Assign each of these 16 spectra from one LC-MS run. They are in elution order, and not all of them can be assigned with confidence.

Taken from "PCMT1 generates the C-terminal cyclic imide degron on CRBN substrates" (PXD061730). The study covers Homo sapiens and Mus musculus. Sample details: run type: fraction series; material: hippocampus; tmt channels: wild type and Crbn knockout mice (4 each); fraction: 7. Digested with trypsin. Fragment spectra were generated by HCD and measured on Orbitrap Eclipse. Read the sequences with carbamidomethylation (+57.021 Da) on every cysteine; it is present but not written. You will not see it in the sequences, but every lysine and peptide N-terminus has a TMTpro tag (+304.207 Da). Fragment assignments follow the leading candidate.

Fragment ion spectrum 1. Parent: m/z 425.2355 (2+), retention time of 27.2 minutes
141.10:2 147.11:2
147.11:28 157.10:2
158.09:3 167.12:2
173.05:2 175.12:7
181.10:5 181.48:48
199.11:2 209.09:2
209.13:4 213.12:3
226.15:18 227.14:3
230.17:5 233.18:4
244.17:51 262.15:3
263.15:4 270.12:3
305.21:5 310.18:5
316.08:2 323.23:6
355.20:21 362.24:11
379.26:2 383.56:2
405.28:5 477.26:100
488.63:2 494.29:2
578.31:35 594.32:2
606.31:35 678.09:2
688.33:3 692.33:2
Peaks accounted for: no ion series assigned
Interpretation: no reliable match
Neutral mass: 848.456 Da

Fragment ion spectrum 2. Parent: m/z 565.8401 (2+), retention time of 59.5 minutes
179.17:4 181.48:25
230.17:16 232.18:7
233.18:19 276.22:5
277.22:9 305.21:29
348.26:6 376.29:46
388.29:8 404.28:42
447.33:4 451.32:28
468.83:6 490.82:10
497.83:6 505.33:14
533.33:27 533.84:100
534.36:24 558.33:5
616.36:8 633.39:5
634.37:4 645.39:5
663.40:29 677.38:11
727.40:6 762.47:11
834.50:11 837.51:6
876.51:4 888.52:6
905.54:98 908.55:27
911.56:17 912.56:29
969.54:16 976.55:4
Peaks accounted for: no ion series assigned
Interpretation: no reliable match
Neutral mass: 1129.666 Da

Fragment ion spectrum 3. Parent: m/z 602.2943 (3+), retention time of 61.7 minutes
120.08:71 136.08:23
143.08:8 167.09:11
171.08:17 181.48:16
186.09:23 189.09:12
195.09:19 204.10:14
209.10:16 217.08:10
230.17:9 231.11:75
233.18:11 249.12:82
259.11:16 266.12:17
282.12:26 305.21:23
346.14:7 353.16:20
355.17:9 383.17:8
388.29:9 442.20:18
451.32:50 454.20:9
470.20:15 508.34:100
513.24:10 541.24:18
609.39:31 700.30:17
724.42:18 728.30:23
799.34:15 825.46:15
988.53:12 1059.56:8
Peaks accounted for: no ion series assigned
Interpretation: none found
Neutral mass: 1803.861 Da

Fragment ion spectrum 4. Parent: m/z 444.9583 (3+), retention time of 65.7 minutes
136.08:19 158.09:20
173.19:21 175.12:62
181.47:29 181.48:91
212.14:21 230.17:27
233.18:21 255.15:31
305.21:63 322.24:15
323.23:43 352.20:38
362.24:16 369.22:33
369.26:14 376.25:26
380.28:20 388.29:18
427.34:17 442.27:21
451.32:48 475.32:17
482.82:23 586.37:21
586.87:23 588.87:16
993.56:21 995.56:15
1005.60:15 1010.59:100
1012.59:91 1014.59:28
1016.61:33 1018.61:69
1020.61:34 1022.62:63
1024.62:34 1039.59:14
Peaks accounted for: 451.32 is y1 +K; 362.24 is b1 +G; 475.32 is b2 +I; 305.21 is intact tag
Interpretation: GIRPGPK
How sure: 15%
Other candidates: GLRPGPK (15%)
Neutral mass: 1331.853 Da

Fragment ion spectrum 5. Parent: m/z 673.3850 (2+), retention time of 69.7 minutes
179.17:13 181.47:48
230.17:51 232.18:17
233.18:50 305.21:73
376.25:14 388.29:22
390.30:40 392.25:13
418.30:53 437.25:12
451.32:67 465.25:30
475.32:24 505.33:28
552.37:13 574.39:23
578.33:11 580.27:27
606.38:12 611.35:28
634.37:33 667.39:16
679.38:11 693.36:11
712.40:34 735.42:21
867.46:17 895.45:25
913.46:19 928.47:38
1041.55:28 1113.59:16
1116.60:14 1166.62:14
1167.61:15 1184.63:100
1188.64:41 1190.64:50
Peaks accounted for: 451.32 is y1 +K; 712.40 is y4 +M(ox)GG; 928.47 is y6 +SE; 418.30 is b1 +I; 505.33 is b2 +S; 634.37 is b3 +E; 895.45 is b6 +M(ox)GG; 390.30 is a1; 606.38 is a3; 867.46 is a6; 305.21 is intact tag
Interpretation: ISEM(ox)GGK
How sure: 40%
Neutral mass: 1344.755 Da

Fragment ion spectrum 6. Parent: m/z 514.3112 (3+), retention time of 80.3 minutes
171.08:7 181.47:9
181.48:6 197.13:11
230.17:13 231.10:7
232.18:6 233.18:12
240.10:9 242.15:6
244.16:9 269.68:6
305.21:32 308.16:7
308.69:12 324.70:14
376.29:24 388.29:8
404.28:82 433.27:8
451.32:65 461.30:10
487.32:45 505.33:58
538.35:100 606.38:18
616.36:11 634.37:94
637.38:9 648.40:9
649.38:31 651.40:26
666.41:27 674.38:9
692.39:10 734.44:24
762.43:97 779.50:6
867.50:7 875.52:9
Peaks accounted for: 451.32 is y1 +K; 538.35 is y2 +S; 269.68 is y2(2+); 666.41 is y3 +Q; 779.50 is y4 +L; 404.28 is b1 +V; 505.33 is b2 +T; 634.37 is b3 +E; 762.43 is b4 +Q; 875.52 is b5 +L; 648.40 is y3-18; 649.38 is y3-17; 324.70 is y3-18(2+); 487.32 is b2-18; 616.36 is b3-18; 376.29 is a1; 606.38 is a3; 734.44 is a4; 231.10 is int(TE); 242.15 is int(QL); 305.21 is intact tag
Interpretation: VTEQLQSK
How sure: 95%
Calculated mass: 1539.9118 Da | Share of listed intensity explained: 80% | Source protein: Dystonin (Dst, Q91ZU6) | Organism: Mus musculus | Neutral mass: 1539.912 Da

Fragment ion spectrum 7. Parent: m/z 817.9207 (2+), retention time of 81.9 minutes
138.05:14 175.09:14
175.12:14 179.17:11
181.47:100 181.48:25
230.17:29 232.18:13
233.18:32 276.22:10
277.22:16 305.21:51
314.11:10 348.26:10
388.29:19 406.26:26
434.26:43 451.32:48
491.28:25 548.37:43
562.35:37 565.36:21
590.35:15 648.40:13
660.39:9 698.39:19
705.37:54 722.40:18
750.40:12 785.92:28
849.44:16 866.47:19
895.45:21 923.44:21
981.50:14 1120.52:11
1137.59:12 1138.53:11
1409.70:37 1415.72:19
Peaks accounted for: no ion series assigned
Interpretation: unidentified
Neutral mass: 1633.827 Da

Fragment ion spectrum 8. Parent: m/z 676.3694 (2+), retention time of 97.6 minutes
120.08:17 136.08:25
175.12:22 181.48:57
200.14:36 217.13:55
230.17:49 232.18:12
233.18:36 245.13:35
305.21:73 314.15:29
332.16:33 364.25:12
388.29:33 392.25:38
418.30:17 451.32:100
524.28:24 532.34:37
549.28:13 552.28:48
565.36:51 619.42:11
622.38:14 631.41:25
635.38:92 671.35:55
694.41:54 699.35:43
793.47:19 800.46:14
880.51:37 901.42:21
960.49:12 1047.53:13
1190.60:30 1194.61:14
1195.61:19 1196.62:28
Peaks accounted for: no ion series assigned
Interpretation: unassigned
Neutral mass: 1350.724 Da

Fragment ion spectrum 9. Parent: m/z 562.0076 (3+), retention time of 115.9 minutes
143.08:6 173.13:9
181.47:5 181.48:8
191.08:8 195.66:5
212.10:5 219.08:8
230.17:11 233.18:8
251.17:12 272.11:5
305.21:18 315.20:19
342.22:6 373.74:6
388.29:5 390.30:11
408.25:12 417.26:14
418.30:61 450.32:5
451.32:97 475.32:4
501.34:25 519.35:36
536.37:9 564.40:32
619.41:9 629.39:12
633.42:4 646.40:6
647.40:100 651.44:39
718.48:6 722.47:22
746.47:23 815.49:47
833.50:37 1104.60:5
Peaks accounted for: no ion series assigned
Interpretation: unidentified
Neutral mass: 1683.001 Da
Seems to contain ions of: ITQVSMASLK, 3+, precursor 562.68. Ions: 451.32 is y1; 519.35 is b2; 564.40 is y2; 647.40 is b3; 651.44 is y3; 722.47 is y4; 746.47 is b4; 833.50 is b5

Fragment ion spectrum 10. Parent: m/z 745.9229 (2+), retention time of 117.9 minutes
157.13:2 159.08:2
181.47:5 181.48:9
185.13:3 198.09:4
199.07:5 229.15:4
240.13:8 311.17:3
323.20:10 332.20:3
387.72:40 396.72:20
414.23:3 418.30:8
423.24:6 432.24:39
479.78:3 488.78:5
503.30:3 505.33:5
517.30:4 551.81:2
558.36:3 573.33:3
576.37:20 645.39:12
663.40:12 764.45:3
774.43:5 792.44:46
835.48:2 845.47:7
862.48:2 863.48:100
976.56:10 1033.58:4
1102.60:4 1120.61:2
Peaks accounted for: no ion series assigned
Interpretation: no peptide assigned
Neutral mass: 1489.831 Da

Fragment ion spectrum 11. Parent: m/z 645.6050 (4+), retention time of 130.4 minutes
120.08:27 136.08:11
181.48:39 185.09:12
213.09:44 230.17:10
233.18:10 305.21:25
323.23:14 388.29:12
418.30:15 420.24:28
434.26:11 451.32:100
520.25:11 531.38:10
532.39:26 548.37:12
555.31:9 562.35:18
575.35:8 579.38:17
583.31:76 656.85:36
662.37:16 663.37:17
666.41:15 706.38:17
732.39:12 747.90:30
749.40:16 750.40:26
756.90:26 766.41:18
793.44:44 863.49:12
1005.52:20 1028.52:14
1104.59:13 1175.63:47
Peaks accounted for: no ion series assigned
Interpretation: not identified
Neutral mass: 2578.391 Da

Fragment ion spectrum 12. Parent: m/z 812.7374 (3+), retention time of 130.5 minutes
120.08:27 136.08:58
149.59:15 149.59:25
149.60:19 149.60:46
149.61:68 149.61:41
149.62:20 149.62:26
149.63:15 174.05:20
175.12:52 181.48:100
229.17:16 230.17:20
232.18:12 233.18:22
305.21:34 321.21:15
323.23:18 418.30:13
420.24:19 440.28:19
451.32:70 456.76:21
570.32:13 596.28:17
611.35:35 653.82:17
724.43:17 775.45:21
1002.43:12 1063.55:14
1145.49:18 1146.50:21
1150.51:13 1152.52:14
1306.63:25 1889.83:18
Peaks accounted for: no ion series assigned
Interpretation: unassigned
Neutral mass: 2435.190 Da

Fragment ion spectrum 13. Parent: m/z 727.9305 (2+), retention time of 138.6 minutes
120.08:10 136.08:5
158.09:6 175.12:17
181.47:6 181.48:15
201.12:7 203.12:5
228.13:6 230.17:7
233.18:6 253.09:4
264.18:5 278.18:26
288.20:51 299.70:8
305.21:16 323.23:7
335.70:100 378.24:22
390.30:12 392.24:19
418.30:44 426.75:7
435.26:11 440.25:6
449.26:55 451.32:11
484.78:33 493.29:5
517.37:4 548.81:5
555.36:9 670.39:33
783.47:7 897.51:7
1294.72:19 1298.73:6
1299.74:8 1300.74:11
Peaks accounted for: 175.12 is y1 +R; 288.20 is y2 +L; 418.30 is b1 +L; 517.37 is b2 +V; 158.09 is y1-17; 390.30 is a1; 120.08 is immonium F; 305.21 is intact tag
Interpretation: LVSFTLSDLR
How sure: 60%
Neutral mass: 1453.846 Da

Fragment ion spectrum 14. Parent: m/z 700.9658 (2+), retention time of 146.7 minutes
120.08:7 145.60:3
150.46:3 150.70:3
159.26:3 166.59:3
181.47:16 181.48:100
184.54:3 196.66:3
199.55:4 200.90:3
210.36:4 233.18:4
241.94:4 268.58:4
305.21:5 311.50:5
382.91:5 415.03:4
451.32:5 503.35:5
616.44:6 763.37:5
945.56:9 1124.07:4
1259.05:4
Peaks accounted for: no ion series assigned
Interpretation: not identified
Neutral mass: 1399.917 Da

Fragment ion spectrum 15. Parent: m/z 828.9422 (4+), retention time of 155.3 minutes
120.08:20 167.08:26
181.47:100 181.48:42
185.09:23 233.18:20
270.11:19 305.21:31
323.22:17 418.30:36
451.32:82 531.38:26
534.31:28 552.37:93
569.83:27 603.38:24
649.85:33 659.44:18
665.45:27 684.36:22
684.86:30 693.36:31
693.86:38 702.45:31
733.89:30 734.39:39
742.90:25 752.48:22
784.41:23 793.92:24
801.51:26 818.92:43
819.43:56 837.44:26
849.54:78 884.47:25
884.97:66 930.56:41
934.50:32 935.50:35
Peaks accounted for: 451.32 is y1 +K; 552.37 is y2 +T; 665.45 is y3 +I; 752.48 is y4 +S; 849.54 is y5 +P; 603.38 is b3 +GLQ; 702.45 is b4 +V; 801.51 is b5 +V; 930.56 is b6 +E; 534.31 is b7(2+) +H; 569.83 is b8(2+) +A; 649.85 is b9(2+) +C; 693.36 is b10(2+) +S; 742.90 is b11(2+) +V; 684.36 is b10-18(2+); 733.89 is b11-18(2+); 784.41 is b12-18(2+); 884.47 is b14-18(2+); 884.97 is b14-17(2+); 167.08 is int(PS-18); 185.09 is int(PS); 305.21 is intact tag; 684.86 is b10-18(2+)+i; 693.86 is b10(2+)+i; 734.39 is b11-18(2+)+i
Interpretation: GLQVVEHACSVTSLM(ox)LGETMPSITK
How sure: 50%
Other candidates: GLQVVEHACSVTSLMLGETM(ox)PSITK (45%)
Source protein: Methylmalonate-semialdehyde/malonate-semialdehyde dehydrogenase [acylating], mitochondrial (Aldh6a1, Q9EQ20) | Organism: Mus musculus | Neutral mass: 3311.740 Da

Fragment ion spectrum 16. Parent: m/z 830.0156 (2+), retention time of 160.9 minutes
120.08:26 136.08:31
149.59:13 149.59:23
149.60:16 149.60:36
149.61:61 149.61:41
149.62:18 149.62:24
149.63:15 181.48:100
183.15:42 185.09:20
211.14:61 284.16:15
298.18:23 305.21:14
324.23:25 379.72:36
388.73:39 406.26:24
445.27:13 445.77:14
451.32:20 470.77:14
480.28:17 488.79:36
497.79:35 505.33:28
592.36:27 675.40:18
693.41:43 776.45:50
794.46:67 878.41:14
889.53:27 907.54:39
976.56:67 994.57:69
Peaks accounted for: 406.26 is b1 +T; 505.33 is b2 +V; 592.36 is b3 +S; 693.41 is b4 +T; 794.46 is b5 +T; 907.54 is b6 +I; 994.57 is b7 +S; 211.14 is y2-18; 324.23 is y3-18; 675.40 is b4-18; 776.45 is b5-18; 889.53 is b6-18; 976.56 is b7-18; 298.18 is int(ISP); 305.21 is intact tag
Interpretation: TVSTTISPLLLIP
How sure: 90%
Calculated mass: 1658.0191 Da | Share of listed intensity explained: 45% | Source protein: Arachidonate 5-lipoxygenase-activating protein (Alox5ap, P30355) | Organism: Mus musculus | Neutral mass: 1658.017 Da